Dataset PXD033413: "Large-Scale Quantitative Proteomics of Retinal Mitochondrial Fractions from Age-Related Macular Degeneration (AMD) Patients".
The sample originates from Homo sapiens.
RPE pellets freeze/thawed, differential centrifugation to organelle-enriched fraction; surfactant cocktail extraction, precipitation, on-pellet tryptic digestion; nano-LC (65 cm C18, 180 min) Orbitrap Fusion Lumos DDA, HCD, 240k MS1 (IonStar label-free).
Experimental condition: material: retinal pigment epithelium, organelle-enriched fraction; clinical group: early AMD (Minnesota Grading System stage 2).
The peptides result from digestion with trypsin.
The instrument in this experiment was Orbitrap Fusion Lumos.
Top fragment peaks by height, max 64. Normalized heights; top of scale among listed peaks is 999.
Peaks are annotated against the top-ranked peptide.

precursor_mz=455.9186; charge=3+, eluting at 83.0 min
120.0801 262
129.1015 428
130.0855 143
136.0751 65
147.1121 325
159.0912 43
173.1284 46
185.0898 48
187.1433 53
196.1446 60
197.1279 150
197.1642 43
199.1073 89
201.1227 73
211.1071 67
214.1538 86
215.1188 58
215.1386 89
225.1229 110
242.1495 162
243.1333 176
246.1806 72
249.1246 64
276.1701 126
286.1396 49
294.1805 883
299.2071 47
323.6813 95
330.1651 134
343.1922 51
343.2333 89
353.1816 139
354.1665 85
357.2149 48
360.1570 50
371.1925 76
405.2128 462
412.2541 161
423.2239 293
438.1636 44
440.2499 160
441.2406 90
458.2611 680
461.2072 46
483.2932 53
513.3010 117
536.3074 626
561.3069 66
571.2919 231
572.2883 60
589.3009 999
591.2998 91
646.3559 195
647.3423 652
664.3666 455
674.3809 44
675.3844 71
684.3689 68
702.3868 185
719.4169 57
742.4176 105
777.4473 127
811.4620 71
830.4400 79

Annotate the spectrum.
y1 +K 147.1121
y2 +F 294.1805
y3 +E 423.2239
y4 +I 536.3074
y5 +Q 664.3666
y6 +L 777.4473
b3 +KTI 343.2333
b4 +D 458.2611
b5 +M 589.3009
b6 +L 702.3868
b7 +Q 830.4400
y1-H2O 129.1015
y1-NH3 130.0855
y2-H2O 276.1701
y3-H2O 405.2128
y5-H2O 646.3559
y5-NH3 647.3423
y5-H2O++ 323.6813
b4-H2O 440.2499
b5-H2O 571.2919
b6-H2O 684.3689
a5 561.3069
int. TI-CO 187.1433
int. TI-H2O 197.1279
int. LQ-CO 214.1538
int. TI 215.1386
int. IE-H2O 225.1229
int. LQ 242.1495
int. IE 243.1333
int. TID 330.1651
int. QIE-H2O 353.1816
int. IDM 360.1570
int. QIE 371.1925
int. TIDM 461.2072
imm F 120.0801

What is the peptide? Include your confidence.
KTIDMLQIEFK [secure, 99%]

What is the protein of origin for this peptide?
Peripherin-2 (PRPH2, P23942), residues 154 to 164.